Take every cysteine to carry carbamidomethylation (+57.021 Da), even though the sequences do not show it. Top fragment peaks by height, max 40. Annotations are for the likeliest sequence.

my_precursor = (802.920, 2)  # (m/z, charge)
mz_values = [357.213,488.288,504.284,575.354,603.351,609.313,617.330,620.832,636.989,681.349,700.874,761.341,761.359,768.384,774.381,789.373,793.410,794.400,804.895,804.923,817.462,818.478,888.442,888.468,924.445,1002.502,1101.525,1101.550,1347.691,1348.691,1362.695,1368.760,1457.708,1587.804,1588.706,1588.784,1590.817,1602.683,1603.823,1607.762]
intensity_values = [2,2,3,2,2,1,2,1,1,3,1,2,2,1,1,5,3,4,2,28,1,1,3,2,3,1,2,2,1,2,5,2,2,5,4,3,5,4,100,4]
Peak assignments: b3 = 357.213, y5 = 488.288, b4 = 504.284, a5 = 575.354, b5 = 603.351, y6 = 617.330, y8 = 789.373, precursor-NH3^2 = 794.400, y9 = 888.442, y10 = 1002.502, y11 = 1101.550, y13 = 1347.691, y13 isotope = 1348.691
Leading candidate: KEVFVNVGDEVANGK
Match confidence: 90%
Modifications: none | Chemical formula: C70H113N19O24 | Monoisotopic mass: 1603.8206 Da | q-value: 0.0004 | Source protein: Biotin carboxyl carrier protein of acetyl-CoA carboxylase (accB, A0A3M7L821) | Protein positions: 102-116 | Taxon: Chryseobacterium nematophagum | Residues the ladder does not order: K1-E2, G8-D9, V11-K15

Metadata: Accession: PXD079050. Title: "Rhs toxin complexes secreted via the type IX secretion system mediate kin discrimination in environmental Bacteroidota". The sample was taken from Chryseobacterium nematophagum. Proteins were subjected to digestion with trypsin. These spectra were measured on timsTOF HT.